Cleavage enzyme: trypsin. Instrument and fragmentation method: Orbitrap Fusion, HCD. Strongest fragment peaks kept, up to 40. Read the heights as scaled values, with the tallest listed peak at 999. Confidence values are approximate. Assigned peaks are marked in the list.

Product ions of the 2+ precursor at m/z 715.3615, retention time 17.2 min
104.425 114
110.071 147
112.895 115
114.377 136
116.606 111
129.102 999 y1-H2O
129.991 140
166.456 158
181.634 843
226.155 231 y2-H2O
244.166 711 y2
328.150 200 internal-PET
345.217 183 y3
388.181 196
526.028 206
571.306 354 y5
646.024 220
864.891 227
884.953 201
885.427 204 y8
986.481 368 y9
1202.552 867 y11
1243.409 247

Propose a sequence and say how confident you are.
KVSETAENPETPK
Estimated confidence: high, 99%